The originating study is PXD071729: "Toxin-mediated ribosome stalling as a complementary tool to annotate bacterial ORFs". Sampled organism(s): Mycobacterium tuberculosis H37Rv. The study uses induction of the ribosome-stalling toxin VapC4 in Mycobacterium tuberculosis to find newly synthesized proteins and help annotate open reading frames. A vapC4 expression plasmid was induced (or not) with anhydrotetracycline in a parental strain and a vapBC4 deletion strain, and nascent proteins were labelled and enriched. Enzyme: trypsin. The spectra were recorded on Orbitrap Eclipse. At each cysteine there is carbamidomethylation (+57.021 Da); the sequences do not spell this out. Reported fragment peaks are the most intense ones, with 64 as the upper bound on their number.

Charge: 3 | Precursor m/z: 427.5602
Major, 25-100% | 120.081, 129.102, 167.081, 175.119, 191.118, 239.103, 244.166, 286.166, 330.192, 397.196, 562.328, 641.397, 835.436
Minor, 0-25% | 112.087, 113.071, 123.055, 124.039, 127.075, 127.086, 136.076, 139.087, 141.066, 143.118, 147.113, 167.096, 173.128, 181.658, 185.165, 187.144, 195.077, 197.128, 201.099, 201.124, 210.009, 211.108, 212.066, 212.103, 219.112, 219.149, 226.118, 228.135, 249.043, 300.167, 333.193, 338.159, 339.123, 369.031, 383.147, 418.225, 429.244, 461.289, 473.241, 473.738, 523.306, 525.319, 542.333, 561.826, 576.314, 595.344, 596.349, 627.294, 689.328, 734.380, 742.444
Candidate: AFVQTSADKWK
How sure: confident
Mods: none; Molecular formula: C59H89N15O17; Error: +2.1 ppm; Intensity explained: 31%; Cleavages seen: 7 of 10; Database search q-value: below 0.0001; Protein's organism: Mycobacterium tuberculosis; Residues the ladder does not order: A1-F2, V3-Q4, S6-A7
Assigned peaks: [(147.113, "y(1)"), (333.193, "y(2)"), (461.289, "y(3)"), (576.314, "y(4)"), (734.380, "y(6)"), (835.436, "y(7)"), (418.225, "y(7)²⁺"), (219.112, "b(2)"), (129.102, "y(1)-H2O"), (473.241, "y(8)-H2O²⁺"), (473.738, "y(8)-NH3²⁺"), (201.099, "b(2)-H2O"), (300.167, "b(3)-H2O"), (191.118, "a(2)"), (120.081, "F immonium")]